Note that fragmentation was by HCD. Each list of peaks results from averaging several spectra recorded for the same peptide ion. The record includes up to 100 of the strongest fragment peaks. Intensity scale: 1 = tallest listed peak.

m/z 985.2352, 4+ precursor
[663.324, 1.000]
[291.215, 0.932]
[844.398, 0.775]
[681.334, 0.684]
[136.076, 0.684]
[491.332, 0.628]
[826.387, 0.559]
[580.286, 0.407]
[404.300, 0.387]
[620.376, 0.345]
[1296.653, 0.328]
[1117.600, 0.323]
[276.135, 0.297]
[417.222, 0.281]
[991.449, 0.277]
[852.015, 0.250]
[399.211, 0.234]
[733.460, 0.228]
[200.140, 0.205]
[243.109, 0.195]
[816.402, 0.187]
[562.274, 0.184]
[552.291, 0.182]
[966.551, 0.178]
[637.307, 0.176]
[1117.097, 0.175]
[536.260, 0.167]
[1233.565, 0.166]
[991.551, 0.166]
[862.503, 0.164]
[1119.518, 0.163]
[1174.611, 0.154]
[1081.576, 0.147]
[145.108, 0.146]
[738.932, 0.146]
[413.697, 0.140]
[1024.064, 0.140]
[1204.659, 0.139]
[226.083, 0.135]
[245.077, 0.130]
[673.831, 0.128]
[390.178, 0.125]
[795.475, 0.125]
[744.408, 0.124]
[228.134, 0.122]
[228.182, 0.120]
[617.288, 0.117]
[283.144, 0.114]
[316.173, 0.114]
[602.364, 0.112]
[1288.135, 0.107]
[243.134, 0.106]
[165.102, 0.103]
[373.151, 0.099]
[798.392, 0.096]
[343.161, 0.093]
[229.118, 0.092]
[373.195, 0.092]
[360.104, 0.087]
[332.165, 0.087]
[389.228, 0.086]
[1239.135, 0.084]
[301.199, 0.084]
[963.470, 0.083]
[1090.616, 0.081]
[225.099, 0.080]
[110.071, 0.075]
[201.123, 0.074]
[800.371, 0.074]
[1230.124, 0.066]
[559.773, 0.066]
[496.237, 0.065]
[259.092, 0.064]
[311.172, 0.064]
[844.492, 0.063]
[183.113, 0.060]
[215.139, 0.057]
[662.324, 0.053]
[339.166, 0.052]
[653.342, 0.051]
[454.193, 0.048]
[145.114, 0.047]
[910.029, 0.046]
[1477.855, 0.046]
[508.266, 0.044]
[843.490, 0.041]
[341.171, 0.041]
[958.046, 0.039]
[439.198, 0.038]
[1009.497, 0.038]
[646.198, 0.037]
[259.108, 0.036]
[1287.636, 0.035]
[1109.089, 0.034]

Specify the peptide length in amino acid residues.
Peptide length = 30 residues.

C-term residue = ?
Residue: lysine (K).

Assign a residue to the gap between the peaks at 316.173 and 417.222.
Subtraction gives 101.049, which matches the residue mass of threonine (T) (101.048).

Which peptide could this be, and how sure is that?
{"[+144.1021]-GNTYTYFQNIDEDADDNDLLK[+144.1021]NVEELESLK[+144.1021]": "high"}

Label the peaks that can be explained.
Imm-Y = 136.08 | cleaved tag = 145.11 | int SL-18 = 183.11 | int NI-28 = 200.14 | int SL = 201.12 | int EL-28 = 215.14 | int NI = 228.13 | int ID = 229.12 | int QN = 243.11 | int EL = 243.13 | int DE = 245.08 | int EE = 259.09 | int FQ = 276.14 | y1 = 291.22 | b2 = 316.17 | int NID = 343.16 | int DED = 360.10 | a3 = 389.23 | int FQN = 390.18 | b3-18 = 399.21 | y2 = 404.30 | b3 = 417.22 | int YFQ = 439.20 | y3 = 491.33 | a4 = 552.29 | b4-18 = 562.27 | b4 = 580.29 | y4-18 = 602.36 | y4 = 620.38 | a5 = 653.34 | b5-18 = 663.32 | b5 = 681.33 | y5 = 733.46 | y10^2 = 738.93 | y11^2 = 795.48 | a6 = 816.40 | b6-18 = 826.39 | b6 = 844.40 | y6-18 = 844.49 | y12^2 = 852.02 | y6 = 862.50 | y14-17^2 = 958.05 | y14^2 = 966.55 | y7 = 991.55 | y15^2 = 1024.06 | y16^2 = 1081.58 | y8 = 1090.62 | y17^2 = 1117.10 | y17^2 isotope = 1117.60 | b8 = 1119.52 | y18^2 = 1174.61 | y9 = 1204.66 | y19-18^2 = 1230.12 | b9 = 1233.57 | y19^2 = 1239.14 | y20-18^2 = 1287.64 | y20-17^2 = 1288.14 | y20^2 = 1296.65

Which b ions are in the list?
b2, b3, b4, b5, b6, b8 and b9.

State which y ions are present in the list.
y1, y2, y3, y4, y5, y6, y7, y8, y9, y10, y11, y12, y14, y15, y16, y17, y18, y19 and y20.

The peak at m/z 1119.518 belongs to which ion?
m/z: 1119.518 | Ion: b8 | Description: the first 8 residues (GNTYTYFQ), charge 1+